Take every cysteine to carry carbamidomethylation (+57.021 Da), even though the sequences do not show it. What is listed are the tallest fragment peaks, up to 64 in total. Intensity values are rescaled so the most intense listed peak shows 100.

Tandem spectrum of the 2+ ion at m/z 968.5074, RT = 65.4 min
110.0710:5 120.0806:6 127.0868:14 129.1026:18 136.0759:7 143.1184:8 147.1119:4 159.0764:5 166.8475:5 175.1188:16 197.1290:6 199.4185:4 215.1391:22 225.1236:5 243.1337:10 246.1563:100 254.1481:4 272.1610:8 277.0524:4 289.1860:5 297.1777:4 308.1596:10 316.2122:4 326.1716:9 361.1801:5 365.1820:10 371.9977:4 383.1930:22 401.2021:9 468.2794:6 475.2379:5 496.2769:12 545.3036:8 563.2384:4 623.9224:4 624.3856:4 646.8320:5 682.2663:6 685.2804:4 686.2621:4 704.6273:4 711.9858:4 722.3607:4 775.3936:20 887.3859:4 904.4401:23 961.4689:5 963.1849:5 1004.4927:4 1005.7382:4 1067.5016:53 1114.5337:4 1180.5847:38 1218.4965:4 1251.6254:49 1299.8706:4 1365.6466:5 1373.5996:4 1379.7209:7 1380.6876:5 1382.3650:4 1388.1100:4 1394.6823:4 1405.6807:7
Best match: ELTGLK(carb)ALYETELADAR (99%)
Theoretical neutral mass: 1934.9949 Da | Precursor error: +2.7 ppm | Intensity explained: 65% | Protein match: Lamin-B1 (LMNB1, P20700) | Protein positions: 74-90 | Neutral mass: 1935.000 Da
Peak assignments:
imm Y 136.0759
internal TG 159.0764
y1 175.1188
a2 215.1391
b2-H2O 225.1236
b2 243.1337
y2 246.1563
internal LTG-H2O 254.1481
internal LTG 272.1610
b3-H2O 326.1716
y3 361.1801
b4-H2O 383.1930
b4 401.2021
b5-H2O 496.2769
y5 545.3036
y7 775.3936
y8 904.4401
y9 1067.5016
y10 1180.5847
y11 1251.6254
y12-NH3 1405.6807

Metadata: This one is from Homo sapiens. Experimental condition: clinical group: histologically normal; time: adult; material: CD4+ T cells; extract: SDS-PAGE gel protein fractionation; method: gel fractionation, LTQ Orbitrap Velos; fraction: 25. Proteins were cut into peptides with trypsin. The fragments were produced by HCD.